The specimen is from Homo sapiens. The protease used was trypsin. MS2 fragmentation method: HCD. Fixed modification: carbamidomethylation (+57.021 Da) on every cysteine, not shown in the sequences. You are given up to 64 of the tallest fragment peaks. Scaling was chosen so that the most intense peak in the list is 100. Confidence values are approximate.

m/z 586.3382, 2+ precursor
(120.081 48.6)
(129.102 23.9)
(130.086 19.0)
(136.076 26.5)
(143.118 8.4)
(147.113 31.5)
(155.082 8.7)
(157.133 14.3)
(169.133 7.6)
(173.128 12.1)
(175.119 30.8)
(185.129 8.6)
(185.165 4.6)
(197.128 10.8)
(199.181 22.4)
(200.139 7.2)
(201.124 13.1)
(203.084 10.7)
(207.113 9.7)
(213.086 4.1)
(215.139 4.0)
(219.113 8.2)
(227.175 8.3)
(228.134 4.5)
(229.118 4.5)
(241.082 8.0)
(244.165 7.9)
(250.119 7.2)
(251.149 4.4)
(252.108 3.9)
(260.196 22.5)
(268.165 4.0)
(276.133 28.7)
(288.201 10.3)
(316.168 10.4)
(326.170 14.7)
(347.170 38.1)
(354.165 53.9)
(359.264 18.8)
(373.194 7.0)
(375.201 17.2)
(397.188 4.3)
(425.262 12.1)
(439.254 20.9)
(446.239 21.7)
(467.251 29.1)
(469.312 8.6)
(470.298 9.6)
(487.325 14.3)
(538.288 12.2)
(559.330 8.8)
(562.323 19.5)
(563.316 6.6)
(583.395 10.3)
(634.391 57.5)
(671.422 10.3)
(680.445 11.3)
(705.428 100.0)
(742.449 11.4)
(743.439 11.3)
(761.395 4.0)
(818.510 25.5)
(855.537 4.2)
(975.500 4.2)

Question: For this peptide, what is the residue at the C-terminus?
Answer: Lysine, i.e. K.

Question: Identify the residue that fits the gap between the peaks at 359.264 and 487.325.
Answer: Observed difference: 128.061. Matching residue: glutamine (Q). Residue mass: 128.059.

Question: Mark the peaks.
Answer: {"705.428": "y6", "634.391": "y5", "354.165": "b3", "120.081": "imm F", "347.170": "AFQ internal", "147.113": "y1", "467.251": "b4", "276.133": "FQ internal", "818.510": "y7", "129.102": "y1-H2O", "260.196": "y2", "199.181": "LL-CO internal", "446.239": "AFQV internal", "439.254": "a4", "130.086": "y1-NH3", "359.264": "y3", "375.201": "FQV internal", "326.170": "a3", "487.325": "y4", "157.133": "LA-CO internal", "538.288": "b5", "470.298": "y4-NH3", "185.129": "LA internal", "469.312": "y4-H2O", "227.175": "LL internal", "219.113": "AF internal", "241.082": "b2", "200.139": "QV-CO internal", "228.134": "QV internal", "213.086": "a2"}

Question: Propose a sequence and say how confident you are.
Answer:
#1 (-17.03)-QELLAFQVLK - 99%

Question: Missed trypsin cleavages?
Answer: No, none.

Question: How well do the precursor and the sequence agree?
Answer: By calculation the m/z is 586.3397, which means an error of -2.6 ppm.